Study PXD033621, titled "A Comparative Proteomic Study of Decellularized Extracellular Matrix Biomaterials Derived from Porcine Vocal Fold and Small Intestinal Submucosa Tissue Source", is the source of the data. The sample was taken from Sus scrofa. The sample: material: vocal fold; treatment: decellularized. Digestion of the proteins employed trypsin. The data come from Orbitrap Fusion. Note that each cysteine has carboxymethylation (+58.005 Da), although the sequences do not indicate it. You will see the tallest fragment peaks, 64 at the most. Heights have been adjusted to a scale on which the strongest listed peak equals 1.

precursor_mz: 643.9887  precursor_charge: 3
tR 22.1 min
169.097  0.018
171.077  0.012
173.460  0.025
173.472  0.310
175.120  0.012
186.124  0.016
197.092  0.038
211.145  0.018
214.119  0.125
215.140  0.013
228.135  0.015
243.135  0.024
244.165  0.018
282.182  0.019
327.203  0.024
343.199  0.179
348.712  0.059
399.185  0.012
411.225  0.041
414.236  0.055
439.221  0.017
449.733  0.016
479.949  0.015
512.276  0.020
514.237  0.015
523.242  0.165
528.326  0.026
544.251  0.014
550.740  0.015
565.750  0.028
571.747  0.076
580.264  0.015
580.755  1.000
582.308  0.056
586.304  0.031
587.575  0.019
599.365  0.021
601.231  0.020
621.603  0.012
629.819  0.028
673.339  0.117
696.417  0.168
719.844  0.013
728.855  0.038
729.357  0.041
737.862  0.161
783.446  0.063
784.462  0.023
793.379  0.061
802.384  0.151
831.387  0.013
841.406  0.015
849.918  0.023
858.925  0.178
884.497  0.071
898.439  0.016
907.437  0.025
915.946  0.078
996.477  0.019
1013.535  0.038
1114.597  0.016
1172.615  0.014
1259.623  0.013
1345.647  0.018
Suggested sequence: VNLEESSGTETSPAGARPK (99%)
Formula: C79H132N24O32
Monoisotopic mass: 1928.9439 Da
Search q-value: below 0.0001
Neutral mass: 1928.944 Da
Marked peaks: int(PA) at 169.097, a2+ at 186.124, b2-NH3+ at 197.092, b2+ at 214.119, int(LE-CO) at 215.140, int(NL) at 228.135, int(LE) at 243.135, y2+ at 244.165, b3+ at 327.203, y7++ at 348.712, b4-NH3+ at 439.221, y5+ at 528.326, y12++ at 586.304, y6+ at 599.365, y13++ at 629.819, y14++ at 673.339, y7+ at 696.417, y15-H2O++ at 728.855, y15-H2O++ isotope at 729.357, y15++ at 737.862, y8+ at 783.446, y16-H2O++ at 793.379, y16++ at 802.384, y17-H2O++ at 849.918, y17++ at 858.925, y9+ at 884.497, y18-NH3++ at 907.437, y18++ at 915.946, y10+ at 1013.535, y11+ at 1114.597